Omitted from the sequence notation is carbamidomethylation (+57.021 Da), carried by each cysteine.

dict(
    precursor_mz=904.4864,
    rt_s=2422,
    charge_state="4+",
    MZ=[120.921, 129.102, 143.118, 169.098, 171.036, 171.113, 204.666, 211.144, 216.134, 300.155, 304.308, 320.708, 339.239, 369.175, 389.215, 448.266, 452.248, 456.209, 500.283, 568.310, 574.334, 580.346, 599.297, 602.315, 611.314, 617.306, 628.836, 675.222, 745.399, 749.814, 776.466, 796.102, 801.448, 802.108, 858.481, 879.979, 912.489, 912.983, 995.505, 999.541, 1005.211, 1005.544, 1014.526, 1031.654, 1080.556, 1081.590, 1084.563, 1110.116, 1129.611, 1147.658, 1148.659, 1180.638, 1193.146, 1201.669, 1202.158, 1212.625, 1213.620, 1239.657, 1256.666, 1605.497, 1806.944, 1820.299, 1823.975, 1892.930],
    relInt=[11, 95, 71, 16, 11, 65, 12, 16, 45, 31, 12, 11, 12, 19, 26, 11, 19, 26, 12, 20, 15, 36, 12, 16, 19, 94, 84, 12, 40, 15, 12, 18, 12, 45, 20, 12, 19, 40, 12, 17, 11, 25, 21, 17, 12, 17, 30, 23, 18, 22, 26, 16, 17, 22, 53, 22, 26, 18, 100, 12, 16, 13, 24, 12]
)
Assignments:
| m/z | ion |
|---|---|
| 389.215 | y4 |
| 617.306 | y6 |
| 745.399 | y7 |
| 858.481 | y8 |
| 1256.666 | y12 |
| 628.836 | y12 2+ |
| 1823.975 | y18 |
| 912.489 | y18 2+ |
| 1110.116 | y22 2+ |
| 1202.158 | y24 2+ |
| 1005.211 | y30 3+ |
| 171.113 | b2 |
| 300.155 | b3 |
| 602.315 | b6 |
| 1084.563 | b11 |
| 1212.625 | b12 |
| 1080.556 | b22 2+ |
| 129.102 | y1-H2O |
| 1806.944 | y18-NH3 |
| 1193.146 | y24-H2O 2+ |
| 369.175 | b4-H2O |
| 456.209 | b5-H2O |
| 995.505 | b10-H2O |
| 143.118 | a2 |
| 169.098 | internal-PA |
| 211.144 | internal-PL |
| 216.134 | internal-SK |
| 339.239 | internal-KPL |
| 452.248 | internal-PSGPL |
| 568.310 | internal-PVGN(+0.98)AK |
| 580.346 | internal-PSGPLK |
| 611.314 | internal-PLSNAQ |
| 1005.544 | y30 3+ M+1 |
| 1213.620 | b12 M+1 |
Proposed peptide: AVESSKPLSNAQPSGPLKPVGN(+0.98)AKPAETLKPMGNAK
Match confidence: 90%
Could also be: none
Modified residues: deamidation on N22
Molecular formula: C157H264N44O51S
Calculated mass: 3613.9138 Da
Cleavages seen: 13 of 35
Protein's organism: Homo sapiens
Neutral mass: 3613.916 Da
Residues whose order the peaks leave open: A1-V2, S4-K6, P7-A11, P13-S14, G15-K18, P19-N22, A23-K24, P25-T28, P31-M32, G33-K36

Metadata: Organism of origin: Homo sapiens. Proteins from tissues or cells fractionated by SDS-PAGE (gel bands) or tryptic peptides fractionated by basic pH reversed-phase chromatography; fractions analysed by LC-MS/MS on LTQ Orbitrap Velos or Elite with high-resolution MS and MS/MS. The sample: clinical group: histologically normal; time: adult; material: colon; extract: basic reversed-phase peptide fractionation; method: basic reversed-phase fractionation, LTQ Orbitrap Elite; fraction: 10. The proteins had been digested by trypsin. Fragment ions were generated by HCD.